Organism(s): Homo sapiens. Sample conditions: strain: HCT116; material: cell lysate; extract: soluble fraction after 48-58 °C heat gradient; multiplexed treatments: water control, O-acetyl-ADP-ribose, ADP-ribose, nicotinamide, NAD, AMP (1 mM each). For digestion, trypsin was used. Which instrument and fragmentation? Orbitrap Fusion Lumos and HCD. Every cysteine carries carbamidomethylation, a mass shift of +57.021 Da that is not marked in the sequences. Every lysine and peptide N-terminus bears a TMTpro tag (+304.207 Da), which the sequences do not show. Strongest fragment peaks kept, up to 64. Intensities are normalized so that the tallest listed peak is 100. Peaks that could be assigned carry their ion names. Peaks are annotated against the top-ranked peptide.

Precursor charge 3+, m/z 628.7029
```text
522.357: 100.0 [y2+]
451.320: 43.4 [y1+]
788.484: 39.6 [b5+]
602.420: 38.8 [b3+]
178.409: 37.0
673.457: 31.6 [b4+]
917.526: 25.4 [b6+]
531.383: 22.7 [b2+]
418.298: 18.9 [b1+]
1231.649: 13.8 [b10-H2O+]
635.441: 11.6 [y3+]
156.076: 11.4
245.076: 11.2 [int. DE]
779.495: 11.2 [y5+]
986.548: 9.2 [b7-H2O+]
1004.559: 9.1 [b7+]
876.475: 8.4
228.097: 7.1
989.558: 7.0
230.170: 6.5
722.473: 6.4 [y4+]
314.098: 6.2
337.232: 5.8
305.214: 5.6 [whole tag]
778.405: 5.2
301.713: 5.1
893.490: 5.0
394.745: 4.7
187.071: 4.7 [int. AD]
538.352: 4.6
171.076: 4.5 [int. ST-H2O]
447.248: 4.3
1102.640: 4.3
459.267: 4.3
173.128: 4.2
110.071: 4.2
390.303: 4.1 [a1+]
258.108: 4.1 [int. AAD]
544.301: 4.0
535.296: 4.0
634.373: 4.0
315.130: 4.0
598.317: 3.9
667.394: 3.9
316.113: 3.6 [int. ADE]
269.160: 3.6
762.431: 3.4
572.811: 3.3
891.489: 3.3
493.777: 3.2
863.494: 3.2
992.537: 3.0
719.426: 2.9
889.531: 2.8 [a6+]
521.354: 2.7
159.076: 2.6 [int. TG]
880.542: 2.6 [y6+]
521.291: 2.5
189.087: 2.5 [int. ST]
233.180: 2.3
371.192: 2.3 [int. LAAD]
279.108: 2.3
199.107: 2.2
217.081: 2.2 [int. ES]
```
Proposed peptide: ILAADESTGSIAK
Estimated probability: 99%
Mods: only the fixed ones
Theoretical neutral mass: 1883.0861 Da
Precursor mass error: +0.4 ppm
Backbone bonds with an ion: 12 of 12
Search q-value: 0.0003
From protein: Fructose-bisphosphate aldolase A (ALDOA, P04075)